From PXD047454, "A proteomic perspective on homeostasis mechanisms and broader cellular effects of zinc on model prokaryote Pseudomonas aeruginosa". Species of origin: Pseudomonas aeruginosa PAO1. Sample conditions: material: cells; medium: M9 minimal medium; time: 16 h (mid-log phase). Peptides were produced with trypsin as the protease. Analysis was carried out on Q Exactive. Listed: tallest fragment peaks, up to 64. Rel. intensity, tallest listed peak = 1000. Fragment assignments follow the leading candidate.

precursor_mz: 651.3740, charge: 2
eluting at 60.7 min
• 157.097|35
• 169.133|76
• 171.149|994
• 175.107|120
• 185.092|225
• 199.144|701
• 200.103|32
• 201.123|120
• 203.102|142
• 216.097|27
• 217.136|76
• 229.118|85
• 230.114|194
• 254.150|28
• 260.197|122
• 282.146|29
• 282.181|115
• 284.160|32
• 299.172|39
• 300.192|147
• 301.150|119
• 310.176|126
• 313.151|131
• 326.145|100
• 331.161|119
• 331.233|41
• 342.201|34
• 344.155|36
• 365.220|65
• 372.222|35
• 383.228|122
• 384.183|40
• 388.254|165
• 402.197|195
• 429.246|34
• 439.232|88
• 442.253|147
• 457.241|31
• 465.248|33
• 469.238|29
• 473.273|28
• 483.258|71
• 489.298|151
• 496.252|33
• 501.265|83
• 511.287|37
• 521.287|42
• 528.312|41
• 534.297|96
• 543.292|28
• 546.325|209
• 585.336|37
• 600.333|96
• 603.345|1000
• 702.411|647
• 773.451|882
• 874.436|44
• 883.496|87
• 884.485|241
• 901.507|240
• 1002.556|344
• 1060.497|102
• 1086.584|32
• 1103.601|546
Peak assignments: 157.097 -> int VG; 171.149 -> a2; 175.107 -> int TT-CO; 185.092 -> int TT-H2O; 199.144 -> b2; 200.103 -> int QA; 201.123 -> int VT; 203.102 -> int TT; 216.097 -> int GGT; 230.114 -> int TQ; 260.197 -> y2; 282.181 -> b3-H2O; 299.172 -> int QAV; 300.192 -> b3; 301.150 -> int TQA; 313.151 -> int TTQ-H2O; 331.161 -> int TTQ; 331.233 -> y3; 383.228 -> b4-H2O; 388.254 -> y4; 402.197 -> int TTQA; 442.253 -> y10-H2O(2+); 489.298 -> y5; 511.287 -> b5-H2O; 528.312 -> y6-H2O; 546.325 -> y6; 585.336 -> y7-H2O; 600.333 -> b6; 603.345 -> y7; 702.411 -> y8; 773.451 -> y9; 883.496 -> y10-H2O; 884.485 -> y10-NH3; 901.507 -> y10; 1002.556 -> y11; 1086.584 -> y12-NH3; 1103.601 -> y12
First choice: VVTTQAVGGTGALK
Conf.: almost certain, 99%
Modifications: none; Chemical formula: C56H100N16O19; Calculated mass: 1300.7351 Da; Organism: Pseudomonas aeruginosa; Observed mass: 1300.733 Da; Order not fixed by the main ion series: L13-K14